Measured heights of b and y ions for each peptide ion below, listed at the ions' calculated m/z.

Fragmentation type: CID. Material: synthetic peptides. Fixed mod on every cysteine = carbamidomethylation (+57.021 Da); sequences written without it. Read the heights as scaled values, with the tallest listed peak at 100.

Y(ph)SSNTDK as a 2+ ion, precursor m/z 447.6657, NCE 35
147.113 9 y1
262.140 15 y2
326.151 1 y6²⁺
331.069 55 b2
363.187 17 y3
418.101 15 b3
477.230 14 y4
532.144 4 b4
564.262 100 y5
633.192 16 b5
651.294 15 y6
748.219 18 b6

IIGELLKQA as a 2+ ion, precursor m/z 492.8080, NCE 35
218.114 8 y2
227.175 23 b2
230.150 3 y4²⁺
284.197 4 b3
286.692 3 y5²⁺
346.208 19 y3
379.724 5 y7²⁺
413.239 55 b4
436.266 15 y8²⁺
448.284 100 b8²⁺
459.293 18 y4
526.324 21 b5
572.377 8 y5
639.408 10 b6
701.419 7 y6
758.441 60 y7
767.503 25 b7
871.525 11 y8
895.561 10 b8

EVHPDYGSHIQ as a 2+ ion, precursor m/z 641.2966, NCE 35
366.177 53 b3
397.219 7 y3
511.720 60 b9²⁺
527.241 60 y9²⁺
541.273 7 y5
568.262 93 b10²⁺
576.775 33 y10²⁺
578.257 20 b5
704.336 20 y6
916.416 100 y8
1022.433 20 b9
1135.517 13 b10

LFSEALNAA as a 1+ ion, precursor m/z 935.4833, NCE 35
388.219 2 y4
459.256 4 y5
477.234 2 b4
548.271 10 b5
588.299 2 y6
661.356 25 b6
675.331 8 y7
775.398 20 b7
846.436 100 b8

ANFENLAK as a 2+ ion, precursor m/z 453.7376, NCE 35
147.113 6 y1
186.087 27 b2
218.150 11 y2
287.663 3 y5²⁺
331.234 4 y3
333.156 11 b3
361.198 8 y6²⁺
418.219 12 y7²⁺
445.277 100 y4
574.320 29 y5
576.241 1 b5
689.325 4 b6
721.388 90 y6
760.362 4 b7
835.431 2 y7

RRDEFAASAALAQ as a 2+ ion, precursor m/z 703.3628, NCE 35
218.114 2 y2
313.210 3 b2
331.198 2 y3
388.196 1 b6²⁺
402.235 2 y4
423.714 3 b7²⁺
428.236 7 b3
467.230 7 b8²⁺
473.272 2 y5
502.749 8 b9²⁺
538.268 37 b10²⁺
557.279 17 b4
560.304 3 y6
594.810 46 b11²⁺
630.328 100 b12²⁺
775.385 2 b6
846.422 4 b7
849.446 2 y9
978.489 2 y10
1004.491 2 b9
1075.528 2 b10
1259.649 5 b12

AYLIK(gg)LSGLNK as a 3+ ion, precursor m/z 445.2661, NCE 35
235.108 25 b2
259.650 5 y5²⁺
261.156 2 y2
316.192 5 y6²⁺
348.192 24 b3
352.211 5 b5²⁺
374.240 4 y3
408.753 4 b6²⁺
431.261 32 y4
437.261 23 y7²⁺
452.269 1 b7²⁺
461.276 17 b4
480.779 1 b8²⁺
493.803 29 y8²⁺
518.293 29 y5
550.345 100 y9²⁺
594.343 2 b10²⁺
631.377 11 y6
631.877 7 y10²⁺
703.414 5 b5
816.498 3 b6
873.515 2 y7

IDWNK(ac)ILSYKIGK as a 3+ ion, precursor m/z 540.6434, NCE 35
229.118 3 b2
348.208 1 y6²⁺
404.750 1 y7²⁺
529.241 2 b4
603.366 5 y10²⁺
608.377 1 y5
695.409 5 y6
696.406 100 y11²⁺
699.346 2 b5
753.919 34 y12²⁺
808.493 2 y7
812.430 3 b6

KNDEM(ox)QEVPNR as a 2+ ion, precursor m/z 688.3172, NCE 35
243.145 2 b2
289.162 1 y2
358.172 8 b3
386.215 100 y3
485.283 48 y4
487.215 6 b4
614.326 13 y5
624.270 5 y10²⁺
634.250 3 b5
742.384 13 y6
762.309 3 b6
889.420 18 y7
891.351 22 b7
990.420 48 b8
1018.462 20 y8
1133.489 15 y9
1201.515 4 b10
1247.532 30 y10

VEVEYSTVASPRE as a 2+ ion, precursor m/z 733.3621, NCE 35
229.118 11 b2
304.162 5 y2
328.187 14 b3
401.214 70 y3
423.719 2 y8²⁺
457.229 18 b4
488.246 73 y4
505.251 11 y9²⁺
559.283 100 y5
569.772 25 y10²⁺
619.307 43 y11²⁺
620.293 30 b5
658.352 55 y6
659.836 75 b12²⁺
683.828 11 y12²⁺
707.325 43 b6
759.400 36 y7
808.372 18 b7
846.432 32 y8
907.441 48 b8
978.478 41 b9
1009.495 25 y9
1065.510 34 b10
1138.537 34 y10
1237.606 18 y11
1318.664 5 b12